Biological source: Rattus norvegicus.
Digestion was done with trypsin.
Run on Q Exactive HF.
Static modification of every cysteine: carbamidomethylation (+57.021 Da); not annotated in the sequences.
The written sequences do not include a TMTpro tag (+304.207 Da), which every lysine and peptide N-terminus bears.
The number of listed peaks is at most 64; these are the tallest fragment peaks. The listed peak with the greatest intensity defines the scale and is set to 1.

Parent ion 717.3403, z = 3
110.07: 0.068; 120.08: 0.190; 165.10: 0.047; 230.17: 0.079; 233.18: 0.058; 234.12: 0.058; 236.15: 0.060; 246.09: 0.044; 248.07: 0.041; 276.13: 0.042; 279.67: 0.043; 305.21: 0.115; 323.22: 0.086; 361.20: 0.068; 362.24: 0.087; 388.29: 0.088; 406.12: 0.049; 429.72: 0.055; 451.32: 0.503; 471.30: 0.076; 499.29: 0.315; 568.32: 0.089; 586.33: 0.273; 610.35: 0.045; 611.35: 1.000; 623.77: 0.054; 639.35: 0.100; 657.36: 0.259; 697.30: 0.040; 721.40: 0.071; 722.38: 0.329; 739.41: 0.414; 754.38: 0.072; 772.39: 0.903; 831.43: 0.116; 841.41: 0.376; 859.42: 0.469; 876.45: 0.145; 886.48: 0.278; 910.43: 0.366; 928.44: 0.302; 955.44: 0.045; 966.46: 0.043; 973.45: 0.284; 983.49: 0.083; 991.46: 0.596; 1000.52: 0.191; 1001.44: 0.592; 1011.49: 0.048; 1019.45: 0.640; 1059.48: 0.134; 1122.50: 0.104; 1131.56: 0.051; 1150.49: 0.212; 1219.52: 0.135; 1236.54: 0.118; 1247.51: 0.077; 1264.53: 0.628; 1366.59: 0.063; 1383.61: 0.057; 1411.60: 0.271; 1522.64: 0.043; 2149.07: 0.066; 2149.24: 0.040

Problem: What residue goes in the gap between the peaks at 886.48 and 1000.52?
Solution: A difference of 114.04 is observed; it matches asparagine (N), residue mass 114.04.

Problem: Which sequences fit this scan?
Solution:
#1 GHSADSCMNFQCK - confident, 99%

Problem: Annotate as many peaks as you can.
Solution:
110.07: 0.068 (immonium H); 120.08: 0.190 (immonium F); 165.10: 0.047 (?); 230.17: 0.079 (?); 233.18: 0.058 (?); 234.12: 0.058 (?); 236.15: 0.060 (?); 246.09: 0.044 (int(MN)); 248.07: 0.041 (int(SC)); 276.13: 0.042 (int(FQ)); 279.67: 0.043 (?); 305.21: 0.115 (whole tag); 323.22: 0.086 (?); 361.20: 0.068 (?); 362.24: 0.087 (b1); 388.29: 0.088 (?); 406.12: 0.049 (int(CMN)); 429.72: 0.055 (?); 451.32: 0.503 (y1); 471.30: 0.076 (a2); 499.29: 0.315 (b2); 568.32: 0.089 (b3-H2O); 586.33: 0.273 (b3); 610.35: 0.045 (?); 611.35: 1.000 (y2); 623.77: 0.054 (b9-H2O++); 639.35: 0.100 (b4-H2O); 657.36: 0.259 (b4); 697.30: 0.040 (b10-H2O++); 721.40: 0.071 (y3-H2O); 722.38: 0.329 (y3-NH3); 739.41: 0.414 (y3); 754.38: 0.072 (b5-H2O); 772.39: 0.903 (b5); 831.43: 0.116 (a6); 841.41: 0.376 (b6-H2O); 859.42: 0.469 (b6); 876.45: 0.145 (?); 886.48: 0.278 (y4); 910.43: 0.366 (?); 928.44: 0.302 (?); 955.44: 0.045 (?); 966.46: 0.043 (?); 973.45: 0.284 (?); 983.49: 0.083 (y5-NH3); 991.46: 0.596 (a7); 1000.52: 0.191 (y5); 1001.44: 0.592 (b7-H2O); 1011.49: 0.048 (?); 1019.45: 0.640 (b7); 1059.48: 0.134 (?); 1122.50: 0.104 (a8); 1131.56: 0.051 (y6); 1150.49: 0.212 (b8); 1219.52: 0.135 (?); 1236.54: 0.118 (a9); 1247.51: 0.077 (b9-NH3); 1264.53: 0.628 (b9); 1366.59: 0.063 (?); 1383.61: 0.057 (a10); 1411.60: 0.271 (b10); 1522.64: 0.043 (b11-NH3); 2149.07: 0.066 (?); 2149.24: 0.040 (?)

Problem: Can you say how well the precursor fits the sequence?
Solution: Since the calculated m/z is 717.3406, the error works out to -0.4 ppm.

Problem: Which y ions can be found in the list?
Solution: y1, y2, y3, y4, y5 and y6.

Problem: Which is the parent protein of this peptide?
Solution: SPARC-like protein 1 (Sparcl1, P24054), residues 397 to 409.